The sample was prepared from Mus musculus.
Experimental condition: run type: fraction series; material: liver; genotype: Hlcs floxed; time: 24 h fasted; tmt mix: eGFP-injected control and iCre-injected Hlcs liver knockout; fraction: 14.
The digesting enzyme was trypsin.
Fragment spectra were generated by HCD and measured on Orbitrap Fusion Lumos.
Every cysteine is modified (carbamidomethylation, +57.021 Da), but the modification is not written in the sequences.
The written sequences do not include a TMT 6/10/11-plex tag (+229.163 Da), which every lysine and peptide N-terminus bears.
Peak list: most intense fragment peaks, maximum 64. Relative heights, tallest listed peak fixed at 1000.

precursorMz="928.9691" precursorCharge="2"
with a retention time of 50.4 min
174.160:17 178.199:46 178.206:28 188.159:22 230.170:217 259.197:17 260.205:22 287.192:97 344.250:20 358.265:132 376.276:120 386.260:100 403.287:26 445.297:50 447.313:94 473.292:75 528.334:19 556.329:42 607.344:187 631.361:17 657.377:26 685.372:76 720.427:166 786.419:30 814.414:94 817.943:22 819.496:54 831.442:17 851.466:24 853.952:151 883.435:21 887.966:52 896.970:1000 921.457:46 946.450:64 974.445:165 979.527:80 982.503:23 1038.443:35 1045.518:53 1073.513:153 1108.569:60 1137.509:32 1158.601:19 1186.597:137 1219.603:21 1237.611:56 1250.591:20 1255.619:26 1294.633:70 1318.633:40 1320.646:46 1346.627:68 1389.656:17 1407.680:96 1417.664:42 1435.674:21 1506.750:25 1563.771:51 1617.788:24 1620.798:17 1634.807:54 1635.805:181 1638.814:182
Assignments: 896.970 = precursor-CH4SO++ | 230.170 = tag ion | 607.344 = y3+ | 720.427 = y4+ | 974.445 = b7-CH4SO+ | 1073.513 = b8-CH4SO+ | 1186.597 = b9-CH4SO+ | 358.265 = a2+ | 376.276 = y1+ | 386.260 = b2+ | 287.192 = b1+ | 1407.680 = y10-CH4SO+ | 447.313 = y2+ | 814.414 = b6-CH4SO+ | 979.527 = y6+ | 685.372 = b5-CH4SO+ | 473.292 = b3+ | 1346.627 = b10-CH4SO+ | 1108.569 = y7+ | 1237.611 = y8+ | 819.496 = y5+ | 445.297 = a3+ | 1320.646 = y9-CH4SO+ | 1417.664 = b11-CH4SO+ | 556.329 = b4-CH4SO+ | 1038.443 = b7+ | 1137.509 = b8+ | 1506.750 = y11-CH4SO+ | 1219.603 = y8-H2O+ | 1250.591 = b9+ | 259.197 = a1+
Shortlist:
1) GVSM(ox)EECVLCAK: very high, 99%
Matched intensity: 71%; Bond coverage: 11 of 11; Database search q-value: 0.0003; Source protein: Formimidoyltransferase-cyclodeaminase (Ftcd, Q91XD4); Location: 98-109; Precursor neutral mass: 1855.924 Da